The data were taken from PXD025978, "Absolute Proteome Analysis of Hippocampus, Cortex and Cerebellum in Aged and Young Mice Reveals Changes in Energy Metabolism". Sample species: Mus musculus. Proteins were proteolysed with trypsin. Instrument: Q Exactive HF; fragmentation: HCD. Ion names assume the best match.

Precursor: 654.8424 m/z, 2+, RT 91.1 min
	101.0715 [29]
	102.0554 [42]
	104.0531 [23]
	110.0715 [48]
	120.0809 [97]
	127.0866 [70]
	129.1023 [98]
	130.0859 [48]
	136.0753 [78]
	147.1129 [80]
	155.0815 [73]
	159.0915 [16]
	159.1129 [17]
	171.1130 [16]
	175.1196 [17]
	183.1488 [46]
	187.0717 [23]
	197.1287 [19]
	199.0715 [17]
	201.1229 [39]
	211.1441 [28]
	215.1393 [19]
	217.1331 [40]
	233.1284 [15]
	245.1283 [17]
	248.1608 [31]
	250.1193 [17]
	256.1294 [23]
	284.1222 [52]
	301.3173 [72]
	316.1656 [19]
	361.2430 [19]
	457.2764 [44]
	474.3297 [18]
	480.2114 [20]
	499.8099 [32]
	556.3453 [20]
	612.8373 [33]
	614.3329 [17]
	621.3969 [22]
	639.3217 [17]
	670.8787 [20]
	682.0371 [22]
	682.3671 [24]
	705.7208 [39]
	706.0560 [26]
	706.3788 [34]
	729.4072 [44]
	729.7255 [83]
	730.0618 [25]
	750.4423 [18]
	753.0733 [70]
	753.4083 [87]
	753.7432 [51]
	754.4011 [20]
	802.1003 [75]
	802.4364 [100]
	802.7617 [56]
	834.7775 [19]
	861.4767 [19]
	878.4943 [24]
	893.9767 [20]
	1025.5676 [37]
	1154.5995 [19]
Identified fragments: y1-18 (129.1023), imm. F (120.0809), y1 (147.1129), b2 (155.0815), a2 (127.0866), b3 (284.1222), y1-17 (130.0859), imm. E (102.0554), y8 (1025.5676), y2 (248.1608), imm. Q (101.0715), y7 (878.4943), a3 (256.1294), y5 (621.3969), y3 (361.2430), y9 (1154.5995), y7-17 (861.4767), y6 (750.4423), y4 (474.3297)
Hits:
- GPEFQEFLLTK [0.99]
PTMs: none
Formula: C62H93N13O18
Mass error: -4.5 ppm
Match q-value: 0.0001
Protein's organism: Mus musculus
Observed mass: 1307.670 Da